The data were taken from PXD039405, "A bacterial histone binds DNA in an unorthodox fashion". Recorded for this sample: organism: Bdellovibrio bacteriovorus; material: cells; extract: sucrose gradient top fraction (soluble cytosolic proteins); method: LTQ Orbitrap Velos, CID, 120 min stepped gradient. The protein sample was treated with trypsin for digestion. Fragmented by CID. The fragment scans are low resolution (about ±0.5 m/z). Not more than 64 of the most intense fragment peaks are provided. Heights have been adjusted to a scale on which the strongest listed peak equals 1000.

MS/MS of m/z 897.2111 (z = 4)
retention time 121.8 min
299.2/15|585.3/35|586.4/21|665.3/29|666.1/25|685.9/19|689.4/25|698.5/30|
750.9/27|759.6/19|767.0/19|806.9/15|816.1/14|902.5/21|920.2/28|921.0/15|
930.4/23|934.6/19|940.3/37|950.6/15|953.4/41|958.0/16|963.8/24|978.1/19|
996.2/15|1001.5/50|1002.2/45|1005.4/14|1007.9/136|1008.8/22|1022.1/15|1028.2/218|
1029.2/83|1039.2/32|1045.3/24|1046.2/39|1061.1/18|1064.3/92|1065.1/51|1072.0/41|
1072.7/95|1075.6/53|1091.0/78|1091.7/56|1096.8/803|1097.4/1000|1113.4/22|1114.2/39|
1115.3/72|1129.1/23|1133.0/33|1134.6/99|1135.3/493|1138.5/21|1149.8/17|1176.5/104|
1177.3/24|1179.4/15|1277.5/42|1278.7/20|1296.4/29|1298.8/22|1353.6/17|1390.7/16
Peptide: ALNPGLYVYHC(cam)ATAPVGM(ox)HIANGMYGLILVEPK (55%); else ALNPGLYVYHC(cam)ATAPVGMHIANGM(ox)YGLILVEPK (45%)
Too few site-determining ions to place the modification firmly.
Assignments, taking the likeliest candidate:
y5 585.3
y6 +I 698.5
y19^2+ 1028.2
y21^2+ +TA 1114.2
y27^3+ 1007.9
y28^3+ +L 1045.3
y30^3+ +PG 1096.8
y31^3+ +N 1134.6